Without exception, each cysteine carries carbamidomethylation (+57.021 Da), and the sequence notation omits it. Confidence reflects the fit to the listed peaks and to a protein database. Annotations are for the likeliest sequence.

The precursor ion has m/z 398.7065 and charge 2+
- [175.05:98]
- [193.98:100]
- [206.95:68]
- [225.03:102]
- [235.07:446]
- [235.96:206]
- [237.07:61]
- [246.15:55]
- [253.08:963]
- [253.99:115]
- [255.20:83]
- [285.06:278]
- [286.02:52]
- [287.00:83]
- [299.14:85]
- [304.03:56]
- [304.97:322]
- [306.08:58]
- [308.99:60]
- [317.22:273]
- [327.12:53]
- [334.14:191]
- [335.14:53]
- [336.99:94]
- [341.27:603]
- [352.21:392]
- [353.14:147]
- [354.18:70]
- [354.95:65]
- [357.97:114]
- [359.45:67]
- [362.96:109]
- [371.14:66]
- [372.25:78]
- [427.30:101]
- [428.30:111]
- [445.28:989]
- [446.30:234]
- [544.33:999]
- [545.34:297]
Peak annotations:
* 175.05 = y1
* 246.15 = y2
* 317.22 = y3
* 445.28 = y4
* 544.33 = y5
* 341.27 = y6^2
* 253.08 = b2
* 352.21 = b3
* 299.14 = y3-18
* 235.07 = b2-18
* 334.14 = b3-18
* 225.03 = a2
* 446.30 = y4 13C
* 545.34 = y5 13C
Top candidate: DHVQAAR - secure, 99%
Modifications: none; Calculated monoisotopic mass: 795.3987 Da; Precursor mass error: -0.4 ppm; Backbone bonds with an ion: 6 of 6; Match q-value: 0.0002; Protein match: Aspartokinase (hom3, O60163); Protein's organism: Schizosaccharomyces pombe; Observed mass: 795.398 Da; Residues whose order the peaks leave open: none

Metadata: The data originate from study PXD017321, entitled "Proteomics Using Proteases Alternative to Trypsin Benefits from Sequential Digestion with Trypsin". The sample derives from Schizosaccharomyces pombe OY26. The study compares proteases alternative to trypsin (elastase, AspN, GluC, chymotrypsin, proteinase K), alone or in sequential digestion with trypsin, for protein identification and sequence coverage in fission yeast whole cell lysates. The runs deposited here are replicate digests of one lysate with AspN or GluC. Experimental condition: strain: oy26; material: whole cell lysate; extract: in-gel digest with AspN. The proteins had been digested by Asp-N. Spectra were acquired by CID fragmentation; the instrument was LTQ Orbitrap Elite. Low-resolution MS/MS; allow 0.5 m/z on fragment masses.